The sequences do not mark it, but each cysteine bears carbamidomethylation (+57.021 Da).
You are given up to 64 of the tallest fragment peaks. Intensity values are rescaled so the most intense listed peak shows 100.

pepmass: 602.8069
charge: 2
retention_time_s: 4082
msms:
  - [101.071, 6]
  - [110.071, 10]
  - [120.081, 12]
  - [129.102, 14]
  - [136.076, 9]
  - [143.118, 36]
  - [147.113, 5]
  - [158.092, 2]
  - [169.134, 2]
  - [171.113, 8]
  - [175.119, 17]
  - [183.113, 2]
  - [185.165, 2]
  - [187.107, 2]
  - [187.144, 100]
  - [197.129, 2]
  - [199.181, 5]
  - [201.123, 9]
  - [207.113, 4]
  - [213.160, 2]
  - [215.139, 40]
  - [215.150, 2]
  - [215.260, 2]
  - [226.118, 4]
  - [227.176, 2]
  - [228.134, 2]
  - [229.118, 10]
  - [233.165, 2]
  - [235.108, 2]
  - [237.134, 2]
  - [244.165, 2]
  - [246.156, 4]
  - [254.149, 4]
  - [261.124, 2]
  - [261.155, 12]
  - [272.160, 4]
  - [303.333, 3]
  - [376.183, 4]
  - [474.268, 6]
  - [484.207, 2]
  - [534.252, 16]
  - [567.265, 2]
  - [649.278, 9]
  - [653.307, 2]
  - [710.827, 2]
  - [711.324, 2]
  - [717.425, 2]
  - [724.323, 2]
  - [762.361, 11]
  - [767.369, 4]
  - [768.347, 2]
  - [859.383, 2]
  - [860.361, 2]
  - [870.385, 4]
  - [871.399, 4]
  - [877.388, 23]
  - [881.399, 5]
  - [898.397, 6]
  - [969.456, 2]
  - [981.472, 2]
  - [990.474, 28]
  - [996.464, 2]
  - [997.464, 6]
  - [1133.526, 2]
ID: TLIDLDGTDNK (confidence 0.99)
Mods: none
Elemental formula: C50H85N13O21
Theoretical neutral mass: 1203.5983 Da
Precursor mass error: +0.8 ppm
Share of listed intensity explained: 59%
Cleavages seen: 8 of 10
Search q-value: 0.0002
Neutral mass: 1203.599 Da
Order not shown by the fragments: T1-L2, G7-T8
Fragment annotation:
y1	147.113
y2	261.155
y3	376.183
y5	534.252
y6	649.278
y7	762.361
y8	877.388
y9	990.474
b2	215.139
y1-H2O	129.102
y8-H2O	859.383
y8-NH3	860.361
b2-H2O	197.129
a2	187.144
int. LI-CO	199.181
int. ID-CO	201.123
int. LI	227.176
int. ID	229.118

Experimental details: The protease here was trypsin. What were the spectra measured on? Q Exactive HF.